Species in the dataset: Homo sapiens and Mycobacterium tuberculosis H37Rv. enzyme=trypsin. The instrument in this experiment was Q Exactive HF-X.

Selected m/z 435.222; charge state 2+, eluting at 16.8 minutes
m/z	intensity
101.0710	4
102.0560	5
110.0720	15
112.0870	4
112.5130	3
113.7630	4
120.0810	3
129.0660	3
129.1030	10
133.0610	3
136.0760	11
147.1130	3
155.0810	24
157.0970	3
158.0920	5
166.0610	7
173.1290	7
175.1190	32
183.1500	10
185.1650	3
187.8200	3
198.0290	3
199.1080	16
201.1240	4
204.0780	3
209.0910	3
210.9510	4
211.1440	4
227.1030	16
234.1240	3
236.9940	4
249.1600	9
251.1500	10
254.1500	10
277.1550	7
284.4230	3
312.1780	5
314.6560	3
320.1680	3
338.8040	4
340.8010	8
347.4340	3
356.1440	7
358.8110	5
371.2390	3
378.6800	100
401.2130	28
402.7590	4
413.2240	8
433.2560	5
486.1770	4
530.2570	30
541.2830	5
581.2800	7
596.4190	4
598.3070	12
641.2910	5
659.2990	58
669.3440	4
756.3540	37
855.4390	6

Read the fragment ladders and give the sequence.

In neutral form, the 2+ precursor at m/z 435.222 has a mass of 868.429 Da.

y-ion series, C-terminus onward, starting at 19.018 (water plus a proton):
y1 175.1190: +156.1012 = R
y3 401.2130: +226.0940 = a mass that would fit E + P
y4 530.2570: +129.0440 = E
y5 659.2990: +129.0420 = E
y6 756.3540: +97.0550 = P
Between the last y ion and the whole peptide (MH+): 113.08 = L/I

So far the sequence reads LPEE(226.0940 Da)R, with masses in place of the unread parts. I and L are not distinguished.

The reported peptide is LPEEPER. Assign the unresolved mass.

- PE: calculated 226.095, observed 226.0940
Its calculated mass is 868.429 Da, and the precursor gives 868.429.

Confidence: 99%
Peak identities:
- y(1) +R, 175.1190
- y(3) +PE, 401.2130
- y(4) +E, 530.2570
- y(5) +E, 659.2990
- y(6) +P, 756.3540
- y(6)++, 378.6800
- b(2) +LP, 211.1440
- y(1)-NH3, 158.0920
- y(5)-H2O, 641.2910
- a(2), 183.1500
- internal PE-CO, 199.1080
- internal PE-H2O, 209.0910
- internal PE, 227.1030
- internal PEE, 356.1440
- immonium E, 102.0560
- immonium R-NH3, 112.0870
Probable second peptide in the scan: LHSLVSAGQTHR, 3+, precursor 435.91. Ions: b(2) 251.1500, y(2) 312.1780, y(3) 413.2240, y(4) 541.2830, y(5) 598.3070, y(6) 669.3440, y(8) 855.4390